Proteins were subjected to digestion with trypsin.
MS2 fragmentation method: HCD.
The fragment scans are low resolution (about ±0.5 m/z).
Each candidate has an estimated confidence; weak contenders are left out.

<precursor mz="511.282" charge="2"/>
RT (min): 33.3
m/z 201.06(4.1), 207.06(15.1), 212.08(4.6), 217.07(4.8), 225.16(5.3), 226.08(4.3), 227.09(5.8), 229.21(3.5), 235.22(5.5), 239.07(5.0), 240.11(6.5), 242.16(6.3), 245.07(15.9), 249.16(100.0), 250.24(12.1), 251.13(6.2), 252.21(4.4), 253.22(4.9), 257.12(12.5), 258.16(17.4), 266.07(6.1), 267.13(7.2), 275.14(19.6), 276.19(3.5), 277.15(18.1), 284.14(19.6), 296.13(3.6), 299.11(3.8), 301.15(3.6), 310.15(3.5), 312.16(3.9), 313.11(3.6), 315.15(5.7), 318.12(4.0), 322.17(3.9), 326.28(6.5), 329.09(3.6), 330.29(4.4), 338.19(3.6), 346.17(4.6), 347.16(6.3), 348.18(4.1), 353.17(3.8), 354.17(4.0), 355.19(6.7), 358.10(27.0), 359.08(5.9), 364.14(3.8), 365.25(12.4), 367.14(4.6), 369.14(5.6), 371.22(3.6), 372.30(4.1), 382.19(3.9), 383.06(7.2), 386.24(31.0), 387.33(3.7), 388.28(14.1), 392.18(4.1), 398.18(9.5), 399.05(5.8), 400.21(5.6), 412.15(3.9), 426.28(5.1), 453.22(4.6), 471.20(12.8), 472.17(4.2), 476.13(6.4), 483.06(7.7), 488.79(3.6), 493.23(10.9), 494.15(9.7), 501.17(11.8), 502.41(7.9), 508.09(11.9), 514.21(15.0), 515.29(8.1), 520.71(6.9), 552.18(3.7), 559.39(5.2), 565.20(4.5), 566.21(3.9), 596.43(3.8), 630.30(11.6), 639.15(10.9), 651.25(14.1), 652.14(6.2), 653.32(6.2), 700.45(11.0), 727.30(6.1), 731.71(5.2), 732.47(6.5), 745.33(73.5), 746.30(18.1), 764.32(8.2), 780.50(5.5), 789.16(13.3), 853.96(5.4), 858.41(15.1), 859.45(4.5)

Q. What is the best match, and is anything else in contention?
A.
1. YIDELIQK (prob. 99%)

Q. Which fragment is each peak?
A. a_2 249.16, y_2-H2O 257.12, y_2-NH3 258.16, y_2 275.14, b_2 277.15, y_3 388.28, b_3 392.18, y_4 501.17, y_5 630.30, y_6-H2O 727.30, y_6 745.33, y_6 isotope 746.30, y_7 858.41, y_7 isotope 859.45

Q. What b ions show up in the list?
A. b2 and b3.

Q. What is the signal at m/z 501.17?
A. m/z 501.17 = y_4; the last 4 residues (LIQK), charge 1+.

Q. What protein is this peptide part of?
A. Intracellular exo-alpha-L-arabinofuranosidase 2 (abf2, P94552), residues 268 to 275.